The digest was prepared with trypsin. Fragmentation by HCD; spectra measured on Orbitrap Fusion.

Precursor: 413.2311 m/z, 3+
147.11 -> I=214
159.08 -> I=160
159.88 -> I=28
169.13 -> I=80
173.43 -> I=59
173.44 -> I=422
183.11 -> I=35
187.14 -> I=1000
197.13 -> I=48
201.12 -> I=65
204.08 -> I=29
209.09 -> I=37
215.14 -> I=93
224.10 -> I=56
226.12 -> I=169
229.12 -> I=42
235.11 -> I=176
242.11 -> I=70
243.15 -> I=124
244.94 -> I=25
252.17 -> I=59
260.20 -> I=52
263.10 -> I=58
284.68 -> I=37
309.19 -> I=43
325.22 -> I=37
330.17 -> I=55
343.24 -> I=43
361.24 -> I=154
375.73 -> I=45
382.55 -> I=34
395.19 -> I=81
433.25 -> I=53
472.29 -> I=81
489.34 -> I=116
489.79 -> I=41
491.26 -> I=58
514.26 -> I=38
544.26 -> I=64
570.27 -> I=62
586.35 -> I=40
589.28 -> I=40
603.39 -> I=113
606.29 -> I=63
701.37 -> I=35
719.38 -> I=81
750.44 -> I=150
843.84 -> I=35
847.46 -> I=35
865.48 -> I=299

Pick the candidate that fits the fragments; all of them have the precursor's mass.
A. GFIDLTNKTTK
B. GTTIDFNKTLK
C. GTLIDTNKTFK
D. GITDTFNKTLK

Candidate B. b and y ions matched in the spectrum: 1 for A, 11 for B, 2 for C and 7 for D.

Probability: 0.99
Peak labels:
- 147.11: y1
- 159.08: b2
- 242.11: b3-H2O
- 260.20: y2
- 330.17: TID internal
- 343.24: y3-H2O
- 361.24: y3
- 375.73: y6^2
- 433.25: y7^2
- 489.34: y4
- 489.79: y8^2
- 491.26: FNKT internal
- 586.35: y5-NH3
- 603.39: y5
- 750.44: y6
- 847.46: y7-H2O
- 865.48: y7